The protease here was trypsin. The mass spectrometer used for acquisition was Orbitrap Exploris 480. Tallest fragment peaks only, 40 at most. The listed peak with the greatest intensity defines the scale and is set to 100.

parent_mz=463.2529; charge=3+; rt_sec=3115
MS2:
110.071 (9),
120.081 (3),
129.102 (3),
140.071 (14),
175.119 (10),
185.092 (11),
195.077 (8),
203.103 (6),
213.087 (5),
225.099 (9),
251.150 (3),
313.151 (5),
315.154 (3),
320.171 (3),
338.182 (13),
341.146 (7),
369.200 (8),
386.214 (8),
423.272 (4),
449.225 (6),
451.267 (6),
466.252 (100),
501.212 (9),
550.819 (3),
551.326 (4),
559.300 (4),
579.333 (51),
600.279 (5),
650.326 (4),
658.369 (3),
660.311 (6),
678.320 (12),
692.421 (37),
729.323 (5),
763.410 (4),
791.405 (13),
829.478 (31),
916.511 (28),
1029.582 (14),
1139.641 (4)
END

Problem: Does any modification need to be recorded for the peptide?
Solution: No reportable modification.

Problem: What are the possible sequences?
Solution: ETGALSHLLPGHR
P(correct): 99%

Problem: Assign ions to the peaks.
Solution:
175.119	y1
369.200	y3
466.252	y4
579.333	y5
692.421	y6
829.478	y7
916.511	y8
550.819	y10++
449.225	y4-NH3
1139.641	y11-H2O
213.087	b2-H2O
341.146	b4-H2O
678.320	b7-H2O
791.405	b8-H2O
203.103	a2
225.099	int(SH)
251.150	int(HL)
320.171	int(LSH-H2O)
338.182	int(LSH)
451.267	int(LSHL)
110.071	imm H